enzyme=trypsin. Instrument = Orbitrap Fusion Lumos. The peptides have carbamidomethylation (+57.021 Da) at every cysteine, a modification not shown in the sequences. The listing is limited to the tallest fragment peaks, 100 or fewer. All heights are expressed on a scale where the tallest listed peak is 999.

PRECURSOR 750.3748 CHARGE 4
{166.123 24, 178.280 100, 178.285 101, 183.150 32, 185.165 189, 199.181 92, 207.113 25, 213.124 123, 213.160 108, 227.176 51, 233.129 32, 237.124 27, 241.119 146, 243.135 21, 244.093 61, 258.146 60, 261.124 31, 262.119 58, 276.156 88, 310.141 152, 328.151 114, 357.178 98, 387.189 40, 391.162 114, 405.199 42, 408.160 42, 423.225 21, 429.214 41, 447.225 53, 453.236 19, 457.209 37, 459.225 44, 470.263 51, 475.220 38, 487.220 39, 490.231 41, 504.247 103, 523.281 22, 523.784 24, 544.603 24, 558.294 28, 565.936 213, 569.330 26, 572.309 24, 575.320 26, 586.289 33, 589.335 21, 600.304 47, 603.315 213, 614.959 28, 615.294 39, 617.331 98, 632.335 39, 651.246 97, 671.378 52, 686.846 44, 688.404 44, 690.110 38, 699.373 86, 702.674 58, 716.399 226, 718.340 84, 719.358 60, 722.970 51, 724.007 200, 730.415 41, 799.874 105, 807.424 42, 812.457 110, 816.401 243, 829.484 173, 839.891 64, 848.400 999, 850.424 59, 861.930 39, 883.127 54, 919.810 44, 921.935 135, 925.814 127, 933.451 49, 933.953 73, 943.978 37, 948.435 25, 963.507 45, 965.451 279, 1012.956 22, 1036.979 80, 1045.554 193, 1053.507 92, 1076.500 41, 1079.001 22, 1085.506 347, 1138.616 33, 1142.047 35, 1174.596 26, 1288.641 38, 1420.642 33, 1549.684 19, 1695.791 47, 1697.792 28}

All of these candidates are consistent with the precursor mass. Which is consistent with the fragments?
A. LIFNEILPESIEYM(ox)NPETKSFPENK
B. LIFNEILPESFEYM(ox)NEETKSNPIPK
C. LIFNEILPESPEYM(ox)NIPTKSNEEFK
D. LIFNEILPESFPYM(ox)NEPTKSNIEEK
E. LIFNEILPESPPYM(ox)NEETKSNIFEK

Answer: D (LIFNEILPESFPYM(ox)NEPTKSNIEEK).

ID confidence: very high, 99%
Identified fragments: 848.400 y14^2, 965.451 y16^2, 816.401 y14-CH4SO^2, 565.936 y14^3, 1045.554 y9, 310.141 internal EPT-H2O, 921.935 y15^2, 328.151 internal EPT, 391.162 internal FNE, 799.874 y13^2, 504.247 internal IFNE, 357.178 internal NEI, 617.331 b5, 651.246 internal PYM(ox)NE, 199.181 a2, 276.156 y2, 718.340 y12^2, 933.953 y16-CH4SO^2+i, 839.891 y14-NH3^2, 719.358 y6, 258.146 y2-H2O, 470.263 internal NEIL, 227.176 b2, 933.451 y16-CH4SO^2, 1695.791 y14, 600.304 b5-NH3, 408.160 internal PYM(ox), 405.199 y3, 730.415 b6, 387.189 y3-H2O, 615.294 y5-NH3, 1288.641 y11, 1138.616 b10-H2O, 614.959 y15^3, 1174.596 y10, 523.784 y9^2+i, 523.281 y9^2, 589.335 a5